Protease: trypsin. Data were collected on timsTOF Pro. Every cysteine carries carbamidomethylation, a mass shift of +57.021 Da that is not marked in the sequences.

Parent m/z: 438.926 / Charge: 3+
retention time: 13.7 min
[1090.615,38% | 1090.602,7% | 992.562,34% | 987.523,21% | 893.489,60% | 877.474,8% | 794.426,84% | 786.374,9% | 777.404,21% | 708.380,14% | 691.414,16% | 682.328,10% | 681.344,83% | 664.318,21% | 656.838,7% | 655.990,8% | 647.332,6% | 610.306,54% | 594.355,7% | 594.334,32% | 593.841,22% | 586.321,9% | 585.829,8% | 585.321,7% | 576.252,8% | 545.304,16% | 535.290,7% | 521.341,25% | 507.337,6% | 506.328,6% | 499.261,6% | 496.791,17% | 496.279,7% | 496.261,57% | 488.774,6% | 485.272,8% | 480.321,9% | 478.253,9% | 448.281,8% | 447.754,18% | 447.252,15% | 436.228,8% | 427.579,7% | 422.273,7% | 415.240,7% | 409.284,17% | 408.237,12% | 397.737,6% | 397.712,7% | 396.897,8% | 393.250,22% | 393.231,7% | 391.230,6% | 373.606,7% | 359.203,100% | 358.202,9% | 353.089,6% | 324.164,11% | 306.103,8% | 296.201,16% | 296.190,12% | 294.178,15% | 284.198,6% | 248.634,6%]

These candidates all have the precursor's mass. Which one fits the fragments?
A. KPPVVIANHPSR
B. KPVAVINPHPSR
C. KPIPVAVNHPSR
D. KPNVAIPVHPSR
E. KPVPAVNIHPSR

A, KPPVVIANHPSR. b and y ions that find a matching peak: 15 for A, 5 for B, 7 for C, 5 for D and 8 for E.

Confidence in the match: high, 99%
Peaks accounted for: y(3)+ at 359.203 | y(4)+ at 496.261 | y(4)++ at 248.634 | y(5)+ at 610.306 | y(6)+ at 681.344 | y(7)+ at 794.426 | y(7)++ at 397.712 | y(8)+ at 893.489 | y(8)++ at 447.252 | y(9)+ at 992.562 | y(9)++ at 496.791 | y(10)++ at 545.304 | y(11)++ at 593.841 | b(4)+ at 422.273 | b(5)+ at 521.341 | y(4)-H2O+ at 478.253 | y(6)-NH3+ at 664.318 | y(7)-NH3+ at 777.404 | y(11)-NH3++ at 585.321 | internal VIA at 284.198 | internal PPV at 294.178 | internal PPVV at 393.250 | internal IANH at 436.228 | internal PVVIAN at 594.355